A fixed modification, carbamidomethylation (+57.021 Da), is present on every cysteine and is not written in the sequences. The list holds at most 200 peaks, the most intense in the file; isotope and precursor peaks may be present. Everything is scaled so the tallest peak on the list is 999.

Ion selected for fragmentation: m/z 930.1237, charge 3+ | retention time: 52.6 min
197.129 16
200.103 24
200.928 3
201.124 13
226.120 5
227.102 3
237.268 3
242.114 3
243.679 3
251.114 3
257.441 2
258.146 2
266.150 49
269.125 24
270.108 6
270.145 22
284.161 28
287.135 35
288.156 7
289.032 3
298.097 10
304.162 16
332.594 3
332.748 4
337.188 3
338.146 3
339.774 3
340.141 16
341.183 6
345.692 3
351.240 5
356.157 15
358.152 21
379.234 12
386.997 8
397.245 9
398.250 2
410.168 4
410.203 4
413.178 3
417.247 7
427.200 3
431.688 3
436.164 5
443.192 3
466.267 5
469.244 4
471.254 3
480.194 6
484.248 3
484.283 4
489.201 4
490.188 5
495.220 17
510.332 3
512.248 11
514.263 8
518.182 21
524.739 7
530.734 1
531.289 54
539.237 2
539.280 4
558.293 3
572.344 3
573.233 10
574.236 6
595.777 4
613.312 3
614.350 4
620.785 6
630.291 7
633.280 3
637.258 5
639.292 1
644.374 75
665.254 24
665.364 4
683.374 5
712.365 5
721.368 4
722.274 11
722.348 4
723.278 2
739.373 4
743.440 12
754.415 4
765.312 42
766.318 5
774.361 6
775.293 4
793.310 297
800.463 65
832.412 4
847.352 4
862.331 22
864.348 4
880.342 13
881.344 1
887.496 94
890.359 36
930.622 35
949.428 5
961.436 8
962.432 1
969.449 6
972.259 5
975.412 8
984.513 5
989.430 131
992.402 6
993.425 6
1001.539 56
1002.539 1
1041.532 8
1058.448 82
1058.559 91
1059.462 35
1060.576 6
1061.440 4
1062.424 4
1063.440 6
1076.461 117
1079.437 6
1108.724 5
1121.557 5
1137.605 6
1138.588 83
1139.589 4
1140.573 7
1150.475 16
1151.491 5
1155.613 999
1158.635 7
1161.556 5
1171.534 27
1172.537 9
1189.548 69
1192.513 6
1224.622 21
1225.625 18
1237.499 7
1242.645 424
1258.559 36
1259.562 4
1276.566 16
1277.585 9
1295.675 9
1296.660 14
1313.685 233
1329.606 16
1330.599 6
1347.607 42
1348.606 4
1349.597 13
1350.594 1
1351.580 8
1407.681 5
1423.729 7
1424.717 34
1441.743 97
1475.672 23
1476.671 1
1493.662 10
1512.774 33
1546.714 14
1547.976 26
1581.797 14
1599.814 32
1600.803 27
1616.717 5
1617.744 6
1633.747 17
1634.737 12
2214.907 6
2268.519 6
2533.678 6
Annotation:
  304.162 y2
  417.247 y3
  531.289 y4
  266.150 y4^2
  644.374 y5
  743.440 y6
  800.463 y7
  887.496 y8
  1001.539 y9
  1058.559 y10
  1155.613 y11
  1242.645 y12
  1313.685 y13
  1441.743 y14
  721.368 y14^2
  1512.774 y15
  1599.814 y16
  358.152 b3
  518.182 b4
  665.254 b5
  722.274 b6
  793.310 b7
  890.359 b8
  989.430 b9
  495.220 b9^2
  1076.461 b10
  1189.548 b11
  1347.607 b13
  1475.672 b14
  1546.714 b15
  1633.747 b16
  287.135 y2-NH3
  514.263 y4-NH3
  984.513 y9-NH3
  1041.532 y10-NH3
  1137.605 y11-H2O
  1138.588 y11-NH3
  613.312 y12-NH3^2
  1295.675 y13-H2O
  1296.660 y13-NH3
  1423.729 y14-H2O
  1424.717 y14-NH3
  712.365 y14-H2O^2
  1581.797 y16-H2O
  340.141 b3-H2O
  775.293 b7-H2O
  1058.448 b10-H2O
  1171.534 b11-H2O
  1258.559 b12-H2O
  1329.606 b13-H2O
  1616.717 b16-NH3
  490.188 a4
  637.258 a5
  765.312 a7
  961.436 a9
  1161.556 a11
  197.129 internal PV
  200.103 internal AQ
  201.124 internal SI
  226.120 internal GAP
  242.114 internal SPG
  269.125 internal PGN
  270.145 internal SIS-H2O
  284.161 internal PVS
  288.156 internal SIS
  298.097 internal HC
  356.157 internal SPGN
  397.245 internal PVSI
  413.178 internal PGNSG
  436.164 internal CFGA
  512.248 internal PGNSGV
  398.250 internal PVSI iso1
  723.278 b6 iso1
  766.318 a7 iso1
  962.432 a9 iso1
  1002.539 y9 iso1
  1139.589 y11-NH3 iso1
  1172.537 b11-H2O iso1
  1259.562 b12-H2O iso1
  1330.599 b13-H2O iso1
  1348.606 b13 iso1
  1476.671 b14 iso1
  1634.737 b16 iso1
Interpretation: GYHCFGAPVSISAQASPGNSGVINIER
Certainty: 99%
PTMs: only the fixed ones | Formula: C120H186N36O39S | Error: +3.4 ppm | Matched intensity: 86% | Backbone bonds with an ion: 23 of 26 | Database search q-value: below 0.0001 | Residues the ladder does not order: G1-H3, E26-R27

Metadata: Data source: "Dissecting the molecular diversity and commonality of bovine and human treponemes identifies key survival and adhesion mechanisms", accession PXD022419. Experimental condition: organism: Treponema phagedenis; material: cell pellet. Enzyme: trypsin. The spectra were recorded on Q Exactive.